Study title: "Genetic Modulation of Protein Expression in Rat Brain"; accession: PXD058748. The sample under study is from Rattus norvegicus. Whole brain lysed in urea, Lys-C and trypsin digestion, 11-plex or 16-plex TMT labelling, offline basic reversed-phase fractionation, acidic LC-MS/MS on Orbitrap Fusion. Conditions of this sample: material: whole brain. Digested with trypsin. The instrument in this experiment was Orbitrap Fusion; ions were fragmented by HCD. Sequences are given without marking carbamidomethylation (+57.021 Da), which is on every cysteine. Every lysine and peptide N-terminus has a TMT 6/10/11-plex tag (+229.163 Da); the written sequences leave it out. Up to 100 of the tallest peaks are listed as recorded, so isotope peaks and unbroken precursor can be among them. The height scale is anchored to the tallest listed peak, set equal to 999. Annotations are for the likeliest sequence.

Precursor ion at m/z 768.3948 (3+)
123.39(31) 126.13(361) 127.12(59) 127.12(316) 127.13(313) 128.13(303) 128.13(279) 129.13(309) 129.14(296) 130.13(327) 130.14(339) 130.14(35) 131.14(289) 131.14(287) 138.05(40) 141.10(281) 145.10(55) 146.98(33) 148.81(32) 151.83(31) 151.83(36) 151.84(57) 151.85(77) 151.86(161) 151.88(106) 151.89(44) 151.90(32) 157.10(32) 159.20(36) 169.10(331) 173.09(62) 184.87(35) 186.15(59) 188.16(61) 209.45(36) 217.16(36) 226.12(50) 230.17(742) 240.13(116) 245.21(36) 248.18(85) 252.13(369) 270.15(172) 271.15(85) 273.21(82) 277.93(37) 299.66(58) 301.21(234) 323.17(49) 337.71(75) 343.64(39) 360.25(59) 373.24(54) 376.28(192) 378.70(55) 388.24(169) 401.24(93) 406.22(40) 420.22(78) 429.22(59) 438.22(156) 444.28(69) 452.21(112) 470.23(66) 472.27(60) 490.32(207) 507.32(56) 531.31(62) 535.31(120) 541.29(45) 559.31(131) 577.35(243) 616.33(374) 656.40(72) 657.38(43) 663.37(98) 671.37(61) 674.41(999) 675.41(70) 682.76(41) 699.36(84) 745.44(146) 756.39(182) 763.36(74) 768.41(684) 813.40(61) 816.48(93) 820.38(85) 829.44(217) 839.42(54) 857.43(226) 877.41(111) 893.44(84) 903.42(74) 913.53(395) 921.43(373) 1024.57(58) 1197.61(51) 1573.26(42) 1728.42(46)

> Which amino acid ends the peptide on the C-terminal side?
Lysine, symbol K.

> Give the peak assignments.
- 126.13: tag reporter
- 127.12: tag reporter
- 127.12: tag reporter
- 127.13: tag reporter
- 128.13: tag reporter
- 128.13: tag reporter
- 129.13: tag reporter
- 129.14: tag reporter
- 130.13: tag reporter
- 130.14: tag reporter
- 130.14: tag reporter
- 131.14: tag reporter
- 131.14: tag reporter
- 230.17: intact tag
- 240.13: int PAA
- 252.13: int TPA-H2O
- 270.15: int TPA
- 337.71: y4^2+
- 373.24: a2
- 376.28: y1
- 401.24: b2
- 444.28: a3
- 470.23: int PATAE
- 472.27: b3
- 490.32: y2
- 531.31: a4
- 541.29: b4-H2O
- 559.31: b4
- 577.35: y3
- 616.33: b5
- 656.40: y4-H2O
- 657.38: y4-NH3
- 674.41: y4
- 675.41: y4 isotope
- 699.36: b6-CH4SO
- 745.44: y5
- 756.39: b7-CH4SO
- 763.36: b6
- 816.48: y6
- 820.38: b7
- 857.43: b8-CH4SO
- 893.44: a8
- 903.42: b8-H2O
- 913.53: y7
- 921.43: b8
- 1024.57: y8-H2O
- 1197.61: b12-CH4SO

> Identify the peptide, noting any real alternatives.
GNASGM[Oxidation]GTPATAEPAAPSNK
Reliability: secure

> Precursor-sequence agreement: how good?
m/z (calc) = 768.3949; error = -0.1 ppm.

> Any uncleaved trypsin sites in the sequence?
Missed sites: 0.